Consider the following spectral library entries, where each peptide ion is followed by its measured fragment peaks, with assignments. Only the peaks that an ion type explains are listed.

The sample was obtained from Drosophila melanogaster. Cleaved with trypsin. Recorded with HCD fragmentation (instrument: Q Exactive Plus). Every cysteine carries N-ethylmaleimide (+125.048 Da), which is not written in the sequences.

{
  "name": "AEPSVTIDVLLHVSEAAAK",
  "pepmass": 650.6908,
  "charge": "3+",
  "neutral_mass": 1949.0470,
  "Mz": [147.113, 173.092, 201.087, 406.717, 569.336, 576.298, 583.997, 626.848, 675.364, 683.391, 733.914, 783.450, 812.428, 826.965, 875.491, 925.509, 1038.592, 1252.693],
  "y": [31, 25, 19, 10, 6, 14, 100, 11, 10, 8, 33, 21, 23, 33, 32, 14, 10, 12],
  "label": ["y1", "a2", "b2", "y8^2", "y11^2", "y6", "y17^3", "y12^2", "y7", "y13^2", "y14^2", "y15^2", "y8", "y16^2", "y17^2", "y9", "y10", "y12"]
}
Match confidence: 99%

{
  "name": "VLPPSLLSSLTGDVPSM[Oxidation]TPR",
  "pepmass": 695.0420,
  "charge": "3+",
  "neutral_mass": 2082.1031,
  "Mz": [159.077, 173.129, 175.119, 183.113, 185.165, 201.123, 213.160, 254.150, 272.160, 272.173, 274.103, 320.674, 352.674, 395.230, 508.314, 543.288, 595.347, 607.288, 607.382, 640.342, 704.340, 720.466, 803.407, 894.530, 903.988, 911.460, 918.432, 926.981, 935.983, 975.458, 1076.503],
  "y": [3, 7, 6, 4, 19, 6, 12, 8, 3, 3, 13, 6, 42, 5, 7, 4, 4, 9, 4, 32, 100, 6, 7, 3, 4, 4, 6, 3, 16, 11, 7],
  "label": ["internal TG", "internal SL-28", "y1", "internal SL-18", "a2", "internal SL", "b2", "internal LTG-18", "internal LTG", "y2", "internal TGD", "y6-64^2", "y6^2", "internal LPPS", "internal PPSLL", "y5-64", "internal PPSLLS", "y5", "b6", "y6-64", "y6", "b7", "y7", "b9", "y18-64^2", "y9-64", "y8", "y18-18^2", "y18^2", "y9", "y10"]
}
Match confidence: 99%

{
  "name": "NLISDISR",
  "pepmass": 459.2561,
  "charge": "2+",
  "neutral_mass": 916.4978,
  "Mz": [86.097, 87.056, 88.040, 112.087, 175.119, 183.113, 199.181, 200.140, 201.123, 211.108, 227.176, 228.134, 262.152, 316.150, 324.192, 341.218, 375.235, 490.262, 577.294, 672.372, 690.379],
  "y": [93, 4, 20, 3, 10, 14, 11, 100, 4, 2, 3, 43, 4, 3, 3, 13, 21, 8, 67, 2, 75],
  "label": ["immonium L/I", "a1", "immonium D", "immonium R-17", "y1", "internal IS-18", "internal LI-28", "a2", "internal IS", "b2-17", "internal LI", "b2", "y2", "internal ISD", "b3-17", "b3", "y3", "y4", "y5", "y6-18", "y6"]
}
Match confidence: 99%

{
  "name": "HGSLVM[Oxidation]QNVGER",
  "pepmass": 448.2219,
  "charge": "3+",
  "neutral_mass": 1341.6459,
  "Mz": [101.071, 102.055, 110.072, 175.119, 195.088, 247.640, 282.120, 321.158, 361.183, 377.194, 395.204, 426.891, 460.251, 466.278, 494.272, 557.268, 574.294, 576.264, 641.309, 685.326, 702.353, 769.366],
  "y": [18, 18, 40, 35, 11, 7, 13, 26, 72, 9, 60, 15, 49, 17, 100, 8, 33, 7, 22, 25, 38, 7],
  "label": ["immonium Q", "immonium E", "immonium H", "y1", "b2", "b5^2", "b3", "b6^2", "y3", "b4-18", "b4", "parent-64^3", "y4", "a5", "b5", "y5-17", "y5", "b11-17^2", "b6", "y6-17", "y6", "b7"]
}
Match confidence: 99%

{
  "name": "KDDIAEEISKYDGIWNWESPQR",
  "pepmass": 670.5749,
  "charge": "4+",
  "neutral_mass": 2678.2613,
  "Mz": [300.155, 400.231, 487.263, 543.279, 598.294, 616.306, 666.315, 666.564, 672.319, 732.848, 789.387, 789.895, 801.362, 802.383, 882.428, 914.445, 916.431, 939.452],
  "y": [10, 35, 100, 11, 11, 79, 14, 13, 15, 9, 26, 41, 16, 58, 10, 25, 26, 22],
  "label": ["internal DIA", "y3", "y4", "b5", "y5-18", "y5", "parent-17^4", "parent-17^4 iso1", "b6", "b13^2", "b14^2", "b14^2 iso1", "b7", "y6", "b15^2", "b8", "y7", "b16^2"]
}
Match confidence: 99%